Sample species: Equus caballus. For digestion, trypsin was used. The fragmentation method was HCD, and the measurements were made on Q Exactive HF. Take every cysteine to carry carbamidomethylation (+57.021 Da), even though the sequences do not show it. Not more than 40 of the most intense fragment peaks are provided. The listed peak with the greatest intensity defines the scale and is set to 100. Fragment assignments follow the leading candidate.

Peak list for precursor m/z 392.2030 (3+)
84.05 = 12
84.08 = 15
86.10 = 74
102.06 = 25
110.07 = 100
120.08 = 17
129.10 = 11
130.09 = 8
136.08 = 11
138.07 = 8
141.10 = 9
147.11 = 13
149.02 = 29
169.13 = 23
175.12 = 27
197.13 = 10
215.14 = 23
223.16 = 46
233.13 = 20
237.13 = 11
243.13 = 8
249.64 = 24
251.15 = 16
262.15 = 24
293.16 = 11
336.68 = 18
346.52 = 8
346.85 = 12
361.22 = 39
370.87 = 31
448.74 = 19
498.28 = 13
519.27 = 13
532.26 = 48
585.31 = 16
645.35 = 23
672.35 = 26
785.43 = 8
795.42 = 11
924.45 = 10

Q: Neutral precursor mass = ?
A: Evaluating 3 × (m/z − 1.00728) gives 1173.587 Da.

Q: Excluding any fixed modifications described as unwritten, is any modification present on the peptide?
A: Yes. Reportable: oxidation on M1.

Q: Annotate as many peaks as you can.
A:
ion	m/z
immonium H	110.07
immonium L/I	86.10
y3	361.22
precursor-CH4SO+++	370.87
y1	175.12
y6	672.35
immonium E	102.06
y4++	249.64
y2	262.15
internal-LE-CO	215.14
a2	233.13
y8-H2O++	448.74
y6++	336.68
y5	585.31
y4	498.28
immonium E-H2O	84.05
y5++	293.16
internal-HV	237.13
b2-CH4SO	197.13
y7	785.43
internal-LE	243.13

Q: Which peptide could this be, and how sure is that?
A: M(+15.99)LELSSHVSR
Conf.: near certain, 99%
Not ruled out: none found

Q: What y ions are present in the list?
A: y1, y2, y3, y4, y5, y6 and y7.

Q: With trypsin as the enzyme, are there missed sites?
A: No, none.